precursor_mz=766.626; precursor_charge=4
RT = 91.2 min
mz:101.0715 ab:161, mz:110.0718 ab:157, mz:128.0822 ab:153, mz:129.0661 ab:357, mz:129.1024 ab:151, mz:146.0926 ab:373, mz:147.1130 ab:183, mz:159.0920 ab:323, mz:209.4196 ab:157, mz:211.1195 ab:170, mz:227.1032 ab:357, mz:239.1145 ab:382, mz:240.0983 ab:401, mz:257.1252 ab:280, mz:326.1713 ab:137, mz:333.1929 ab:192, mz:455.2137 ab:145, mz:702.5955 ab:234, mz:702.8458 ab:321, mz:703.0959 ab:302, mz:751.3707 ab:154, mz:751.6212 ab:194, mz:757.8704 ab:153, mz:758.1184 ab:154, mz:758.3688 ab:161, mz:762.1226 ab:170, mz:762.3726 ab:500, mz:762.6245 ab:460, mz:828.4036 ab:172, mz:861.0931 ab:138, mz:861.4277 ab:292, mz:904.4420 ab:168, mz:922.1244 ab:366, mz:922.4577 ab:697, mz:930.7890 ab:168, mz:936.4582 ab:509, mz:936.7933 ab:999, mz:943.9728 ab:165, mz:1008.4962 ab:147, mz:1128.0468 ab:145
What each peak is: 147.1130 = y1 | 333.1929 = y2 | 943.9728 = y16^2 | 1008.4962 = y17^2 | 861.0931 = y22^3 | 936.4582 = y24^3 | 702.5955 = y24^4 | 257.1252 = b2 | 129.1024 = y1-H2O | 239.1145 = b2-H2O | 240.0983 = b2-NH3 | 751.3707 = b13-H2O^2 | 101.0715 = a1 | 762.1226 = parent-H2O^4 | 762.3726 = parent-NH3^4 | 326.1713 = internal PEV | 455.2137 = internal PEVE | 110.0718 = immonium H | 159.0920 = immonium W | 702.8458 = y24^4 13C | 703.0959 = y24^4 13C2 | 762.6245 = parent-NH3^4 13C | 861.4277 = y22^3 13C | 936.7933 = y24^3 13C
Hits:
1) QQPEVEVTHETLQRN[Deamidated]RPDSGVEEAWK: 40%
2) QQPEVEVTHETLQ[Deamidated]RNRPDSGVEEAWK: 20%
3) something unlisted: 40%
The peaks do not settle the modification site.
Observed mass: 3062.475 Da

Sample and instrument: The sample was taken from Homo sapiens. Enzymatic digestion was performed using trypsin. Fragmentation used: HCD.